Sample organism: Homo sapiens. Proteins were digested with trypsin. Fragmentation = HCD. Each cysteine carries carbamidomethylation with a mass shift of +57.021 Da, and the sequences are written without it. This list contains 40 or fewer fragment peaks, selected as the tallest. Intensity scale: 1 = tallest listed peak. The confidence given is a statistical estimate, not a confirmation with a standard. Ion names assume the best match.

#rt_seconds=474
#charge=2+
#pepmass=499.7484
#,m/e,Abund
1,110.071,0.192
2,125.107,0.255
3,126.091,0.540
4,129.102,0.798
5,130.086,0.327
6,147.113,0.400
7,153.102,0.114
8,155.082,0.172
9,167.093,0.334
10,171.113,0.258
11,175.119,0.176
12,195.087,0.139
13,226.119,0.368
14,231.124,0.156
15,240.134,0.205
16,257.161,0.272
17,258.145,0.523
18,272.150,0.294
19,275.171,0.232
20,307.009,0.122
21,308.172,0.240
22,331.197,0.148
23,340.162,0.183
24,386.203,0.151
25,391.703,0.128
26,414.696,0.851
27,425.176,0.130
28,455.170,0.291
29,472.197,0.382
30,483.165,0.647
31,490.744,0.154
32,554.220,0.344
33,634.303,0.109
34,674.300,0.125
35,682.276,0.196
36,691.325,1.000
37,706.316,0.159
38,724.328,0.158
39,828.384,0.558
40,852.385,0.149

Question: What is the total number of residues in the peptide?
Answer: It contains 8 residues.

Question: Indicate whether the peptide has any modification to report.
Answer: Yes. Modification entry: acetylation on the N-terminus.

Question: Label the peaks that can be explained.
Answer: y_1 +K (147.11), y_2 +Q (275.17), y_5 +TEE (634.30), y_6 +G (691.33), y_7 +H (828.38), y_7++ (414.70), b_1 +[Acetyl]-K (171.11), b_2 +H (308.17), b_6 (724.33), b_7 +Q (852.39), y_1-H2O (129.10), y_1-NH3 (130.09), y_2-H2O (257.16), y_2-NH3 (258.15), y_3-H2O (386.20), y_6-NH3 (674.30), b_6-H2O (706.32), precursor-H2O++ (490.74), int HG-CO (167.09), int HG (195.09), int HGTE (425.18), imm. H (110.07)

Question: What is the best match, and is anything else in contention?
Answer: [Acetyl]-KHGTEEQK (firm)

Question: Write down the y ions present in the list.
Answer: y1, y2, y5, y6 and y7.

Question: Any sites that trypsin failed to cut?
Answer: n = 1; after K1.

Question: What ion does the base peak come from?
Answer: Identity of m/z 691.325: y_6 - the last 6 residues (GTEEQK), charge 1+.

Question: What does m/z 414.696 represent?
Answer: Ion y_7++ is the peak at m/z 414.696: the last 7 residues (HGTEEQK), charge 2+.